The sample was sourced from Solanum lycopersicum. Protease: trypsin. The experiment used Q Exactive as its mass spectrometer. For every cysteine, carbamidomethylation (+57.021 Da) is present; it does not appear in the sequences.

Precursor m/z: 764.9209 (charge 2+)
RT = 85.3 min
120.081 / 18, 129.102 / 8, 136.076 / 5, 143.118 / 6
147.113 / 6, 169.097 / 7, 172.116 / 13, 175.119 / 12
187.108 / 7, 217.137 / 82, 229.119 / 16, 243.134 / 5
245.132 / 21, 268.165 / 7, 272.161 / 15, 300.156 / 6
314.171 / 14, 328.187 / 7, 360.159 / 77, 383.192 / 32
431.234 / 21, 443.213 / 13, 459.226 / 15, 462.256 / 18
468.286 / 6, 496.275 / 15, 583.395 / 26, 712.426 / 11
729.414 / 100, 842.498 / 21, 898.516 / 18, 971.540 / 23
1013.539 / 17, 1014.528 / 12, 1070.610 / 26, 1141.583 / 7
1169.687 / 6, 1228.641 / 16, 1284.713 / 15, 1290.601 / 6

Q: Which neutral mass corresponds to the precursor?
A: 1527.827 Da [(m/z − 1.00728) × 2].

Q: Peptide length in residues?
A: 14 residues.

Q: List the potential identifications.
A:
1. MIDVVEIPAVDISK - 99%

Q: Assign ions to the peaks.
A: y1 = 147.113, y4 = 462.256, y7 = 729.414, y8 = 842.498, y9 = 971.540, y10 = 1070.610, y11 = 1169.687, y12 = 1284.713, b2 = 245.132, b3 = 360.159, b4 = 459.226, y1-H2O = 129.102, a2 = 217.137, a4 = 431.234, int(PA) = 169.097, int(ID) = 229.119, int(EI) = 243.134, int(PAV) = 268.165, int(DVV) = 314.171, int(IDV) = 328.187, int(PAVD) = 383.192, int(DVVE) = 443.213, int(PAVDI) = 496.275